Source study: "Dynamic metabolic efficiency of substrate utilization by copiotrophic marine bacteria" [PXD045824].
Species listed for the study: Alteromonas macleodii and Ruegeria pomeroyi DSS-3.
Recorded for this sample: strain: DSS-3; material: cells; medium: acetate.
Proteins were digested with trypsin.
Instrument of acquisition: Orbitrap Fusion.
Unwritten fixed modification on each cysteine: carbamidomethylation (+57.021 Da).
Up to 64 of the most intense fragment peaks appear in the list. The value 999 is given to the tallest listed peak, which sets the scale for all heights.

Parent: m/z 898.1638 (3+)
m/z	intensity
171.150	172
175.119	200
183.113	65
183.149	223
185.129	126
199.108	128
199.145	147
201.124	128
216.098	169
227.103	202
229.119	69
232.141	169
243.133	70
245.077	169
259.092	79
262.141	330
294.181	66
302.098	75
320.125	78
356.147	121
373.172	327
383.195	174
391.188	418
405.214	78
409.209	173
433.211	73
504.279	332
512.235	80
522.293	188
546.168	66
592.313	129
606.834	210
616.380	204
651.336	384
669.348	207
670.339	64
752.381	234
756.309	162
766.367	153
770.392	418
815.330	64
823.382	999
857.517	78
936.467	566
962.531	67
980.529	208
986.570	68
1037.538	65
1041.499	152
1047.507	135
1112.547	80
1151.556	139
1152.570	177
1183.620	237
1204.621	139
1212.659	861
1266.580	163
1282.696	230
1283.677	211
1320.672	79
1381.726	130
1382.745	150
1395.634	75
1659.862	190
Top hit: VVLDEEAGKIEVVVPEEQLSLAIGR, 90%
Modified residues: none; Share of listed intensity explained: 23%; Cleavages seen: 9 of 24; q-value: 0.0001; Source protein: Transcription termination/antitermination protein NusA (nusA, Q5LWL2); Protein positions: 303-327; Order taken from the database: L3-E11, P15-E16, Q18-L19, S20-I23
Fragment assignments: 171.150 [a2]; 175.119 [y1]; 199.145 [b2]; 232.141 [y2]; 356.147 [internal PEE]; 592.313 [b11++]; 606.834 [y11++]; 616.380 [y6]; 857.517 [y8]; 986.570 [y9]; 1183.620 [b11]; 1212.659 [y11]; 1282.696 [b12]